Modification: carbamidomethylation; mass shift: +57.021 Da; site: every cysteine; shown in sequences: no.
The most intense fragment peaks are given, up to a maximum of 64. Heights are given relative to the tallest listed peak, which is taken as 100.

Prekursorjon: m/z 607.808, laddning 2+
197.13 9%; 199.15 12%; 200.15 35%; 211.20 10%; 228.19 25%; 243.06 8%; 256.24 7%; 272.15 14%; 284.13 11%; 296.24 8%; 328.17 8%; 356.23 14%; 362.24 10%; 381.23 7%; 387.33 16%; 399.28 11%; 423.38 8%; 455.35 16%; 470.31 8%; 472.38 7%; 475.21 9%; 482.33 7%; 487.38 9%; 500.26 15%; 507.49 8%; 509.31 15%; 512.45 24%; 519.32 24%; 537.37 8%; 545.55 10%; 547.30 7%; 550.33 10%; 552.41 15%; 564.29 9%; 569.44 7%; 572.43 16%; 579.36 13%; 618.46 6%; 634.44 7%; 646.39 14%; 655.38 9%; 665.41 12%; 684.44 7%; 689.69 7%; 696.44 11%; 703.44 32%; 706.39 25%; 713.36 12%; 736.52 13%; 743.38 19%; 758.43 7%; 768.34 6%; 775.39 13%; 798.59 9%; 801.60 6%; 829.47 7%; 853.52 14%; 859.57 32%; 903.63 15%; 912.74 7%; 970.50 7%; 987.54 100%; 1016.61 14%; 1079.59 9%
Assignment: VVYFGVTCNR (strong)
Theoretical neutral mass: 1213.5914 Da
Backbone bonds with an ion: 4 of 9
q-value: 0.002
From protein: Hypothetical_protein_conserved (CGC20_15030, A0A3S7X9K2)
Location: 884-893
Species: Leishmania donovani
Precursor neutral mass: 1213.601 Da
Residues whose order the peaks leave open: G5-V6, T7-R10
Explained peaks: 199.15 is b_2 | 272.15 is y_2-17 | 362.24 is b_3 | 509.31 is b_4 | 550.33 is y_4 | 665.41 is b_6 | 706.39 is y_6 | 853.52 is y_7 | 1016.61 is y_8

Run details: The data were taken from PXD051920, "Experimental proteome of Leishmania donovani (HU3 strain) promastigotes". Source species: Leishmania donovani. Sample conditions: strain: HU3; material: promastigote cells; time: mid-logarithmic growth phase; medium: RPMI with 10% fetal bovine serum and hemin. Digestion was done with trypsin. The instrument was LTQ Orbitrap Velos. Low-resolution MS/MS; allow 0.5 m/z on fragment masses.